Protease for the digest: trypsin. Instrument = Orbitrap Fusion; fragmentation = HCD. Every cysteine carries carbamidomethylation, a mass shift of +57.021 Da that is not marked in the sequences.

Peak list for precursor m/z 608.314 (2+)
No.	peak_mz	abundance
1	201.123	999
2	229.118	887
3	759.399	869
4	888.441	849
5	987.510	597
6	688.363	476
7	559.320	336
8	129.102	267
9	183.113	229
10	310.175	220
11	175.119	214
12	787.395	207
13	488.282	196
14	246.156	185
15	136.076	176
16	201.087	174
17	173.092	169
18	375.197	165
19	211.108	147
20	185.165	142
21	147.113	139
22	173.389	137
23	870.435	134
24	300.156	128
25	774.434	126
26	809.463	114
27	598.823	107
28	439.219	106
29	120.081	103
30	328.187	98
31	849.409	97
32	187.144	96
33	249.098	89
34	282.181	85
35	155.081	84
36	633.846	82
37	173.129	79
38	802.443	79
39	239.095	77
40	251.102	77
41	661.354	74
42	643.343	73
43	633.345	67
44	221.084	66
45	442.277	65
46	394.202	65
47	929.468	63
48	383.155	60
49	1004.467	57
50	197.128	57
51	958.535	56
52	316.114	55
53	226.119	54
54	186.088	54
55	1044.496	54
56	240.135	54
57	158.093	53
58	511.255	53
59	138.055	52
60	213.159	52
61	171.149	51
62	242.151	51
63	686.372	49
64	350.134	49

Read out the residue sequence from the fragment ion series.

Precursor m/z 608.314 at 2+ works out to 1214.613 Da neutral mass.

The y ladder begins at 19.018 (water plus a proton) and is read from the C-terminus:
y1 175.119: +156.101 = R
y2 246.156: +71.037 = A
y3 375.197: +129.041 = E
y4 488.282: +113.085 = L/I
y5 559.320: +71.038 = A
y6 688.363: +129.043 = E
y7 759.399: +71.036 = A
y8 888.441: +129.042 = E
y9 987.510: +99.069 = V
What is left from the last y ion to MH+: 228.11 = a gap consistent with D + L/I, or E + V, or M + P

Here is the b series, read from the N-terminus and starting from a proton (1.007):
b2 229.118: +228.111 = a gap consistent with D + L/I, or E + V, or M + P
b3 328.187: +99.069 = V

So far the sequence reads (228.111 Da)VEAEALEAR, with masses in place of the unread parts. Read L as L or I.

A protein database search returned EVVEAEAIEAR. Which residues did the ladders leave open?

EV accounts for the 228.111 gap (calc. 228.111).
Its calculated mass is 1214.614 Da, and the precursor gives 1214.613.

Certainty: firm
Identified fragments: 158.093 y1-NH3, 173.092 int EA-CO, 175.119 y1, 201.087 int EA, 201.123 a2, 211.108 b2-H2O, 229.118 b2, 246.156 y2, 300.156 int VEA, 310.175 b3-H2O, 328.187 b3, 375.197 y3, 439.219 b4-H2O, 488.282 y4, 559.320 y5, 688.363 y6, 759.399 y7, 870.435 y8-H2O, 888.441 y8, 987.510 y9